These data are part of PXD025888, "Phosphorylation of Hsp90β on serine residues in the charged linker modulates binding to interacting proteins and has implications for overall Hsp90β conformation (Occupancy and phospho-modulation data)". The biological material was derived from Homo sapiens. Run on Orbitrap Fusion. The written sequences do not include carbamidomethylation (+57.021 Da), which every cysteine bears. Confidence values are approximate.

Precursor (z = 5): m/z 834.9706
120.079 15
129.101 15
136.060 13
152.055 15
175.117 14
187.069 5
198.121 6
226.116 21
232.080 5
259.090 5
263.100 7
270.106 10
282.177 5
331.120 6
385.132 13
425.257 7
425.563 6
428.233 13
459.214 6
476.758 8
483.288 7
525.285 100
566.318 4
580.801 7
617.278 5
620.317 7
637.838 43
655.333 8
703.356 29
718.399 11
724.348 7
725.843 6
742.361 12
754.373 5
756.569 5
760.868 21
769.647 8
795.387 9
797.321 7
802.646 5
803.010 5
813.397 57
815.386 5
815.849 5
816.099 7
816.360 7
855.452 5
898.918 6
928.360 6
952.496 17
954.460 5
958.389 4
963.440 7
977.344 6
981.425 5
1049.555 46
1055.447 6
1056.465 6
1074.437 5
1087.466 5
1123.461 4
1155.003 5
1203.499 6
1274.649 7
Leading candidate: GSGEKPVSAPGDDTESLHS[Phospho]QGEEEFDMPQPPHGHVLHR
Assignment confidence: toss-up
Also possible: GSGEKPVSAPGDDTES[Phospho]LHSQGEEEFDMPQPPHGHVLHR (long shot); GSGEKPVSAPGDDT[Phospho]ESLHSQGEEEFDMPQPPHGHVLHR (long shot)
Too few site-determining ions to place the modification firmly.
Species: Homo sapiens
Labelled peaks (top candidate): 120.079 -> imm F | 175.117 -> y1 | 187.069 -> GE internal | 198.121 -> PQ-CO internal | 226.116 -> PQ internal | 259.090 -> EE internal | 263.100 -> FD internal | 270.106 -> PGD internal | 331.120 -> b4 | 385.132 -> PGDD internal | 425.257 -> y3 | 425.563 -> y11 3+ | 428.233 -> y7 2+ | 459.214 -> b5 | 476.758 -> y8 2+ | 525.285 -> y9 2+ | 580.801 -> y10-NH3 2+ | 637.838 -> y11 2+ | 655.333 -> b7 | 703.356 -> y12 2+ | 718.399 -> y6 | 724.348 -> b8-H2O | 742.361 -> b8 | 760.868 -> y13 2+ | 795.387 -> b9-H2O | 803.010 -> y20 3+ | 813.397 -> b9 | 855.452 -> y7 | 898.918 -> y15 2+ | 952.496 -> y8 | 954.460 -> y16-H2O 2+ | 958.389 -> y24 3+ | 963.440 -> y16 2+ | 981.425 -> b20-H3PO4 2+ | 1049.555 -> y9 | 1056.465 -> y18 2+ | 1074.437 -> b22-H3PO4 2+ | 1123.461 -> b22 2+ | 1155.003 -> y20-H3PO4 2+ | 1203.499 -> b24-H3PO4 2+ | 1274.649 -> y11